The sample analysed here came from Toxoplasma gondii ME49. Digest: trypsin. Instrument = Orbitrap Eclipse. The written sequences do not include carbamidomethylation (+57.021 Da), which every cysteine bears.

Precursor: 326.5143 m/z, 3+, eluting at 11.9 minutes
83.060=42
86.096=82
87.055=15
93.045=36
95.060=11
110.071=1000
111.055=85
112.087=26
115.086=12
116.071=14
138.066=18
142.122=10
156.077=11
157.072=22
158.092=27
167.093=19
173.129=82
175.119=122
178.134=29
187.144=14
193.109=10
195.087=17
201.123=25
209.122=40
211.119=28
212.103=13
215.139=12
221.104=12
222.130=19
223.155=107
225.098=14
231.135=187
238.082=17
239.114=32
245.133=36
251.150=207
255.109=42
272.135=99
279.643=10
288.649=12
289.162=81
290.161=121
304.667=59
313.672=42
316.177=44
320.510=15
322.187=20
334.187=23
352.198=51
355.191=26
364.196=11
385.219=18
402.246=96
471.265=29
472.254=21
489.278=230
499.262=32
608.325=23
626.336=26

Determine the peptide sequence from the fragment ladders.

With m/z 326.5143 and charge 3+, the precursor has a neutral mass of 976.521 Da.

We read the y series from the C-terminus, starting from water plus a proton (19.018):
y1 175.119: +156.101 = R
y2 289.162: +114.043 = N
y3 402.246: +113.084 = L/I
y4 489.278: +87.032 = S
y5 626.336: +137.058 = H
From the final y ion to the whole peptide (MH+): 351.19 = a gap that this step does not resolve

b ladder, read from the N-terminal end, beginning with a proton (1.007):
b2 251.150: +250.143 = possibly H + L/I (order not shown)
b3 352.198: +101.048 = T

Reading, N- to C-terminus: <gap 250.143>THSLNR (unresolved stretches are given as masses). Leu and Ile weigh the same, so both are written L.

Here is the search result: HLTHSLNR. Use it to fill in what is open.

250.143: HL, 250.143 by calculation
The whole peptide comes to 976.520 Da, against 976.521 measured.

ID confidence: near certain
Peak annotations:
y1 +R	175.119
y2 +N	289.162
y3 +L	402.246
y4 +S	489.278
y5 +H	626.336
y5(2+)	313.672
y6(2+) +T	364.196
b2 +HL	251.150
b3 +T	352.198
b4(2+) +H	245.133
b5(2+) +S	288.649
y1-NH3	158.092
y2-NH3	272.135
y3-NH3	385.219
y4-H2O	471.265
y4-NH3	472.254
y5-H2O	608.325
y5-H2O(2+)	304.667
y6-H2O(2+)	355.191
b3-H2O	334.187
b5-H2O(2+)	279.643
a2	223.155
parent-H2O(3+)	320.510
internal-SL-CO	173.129
internal-LT-CO	187.144
internal-SL	201.123
internal-TH-CO	211.119
internal-LT	215.139
internal-TH-H2O	221.104
internal-HS	225.098
internal-TH	239.114
Imm-L/I	86.096
Imm-N	87.055
Imm-H	110.071
Imm-R-NH3	112.087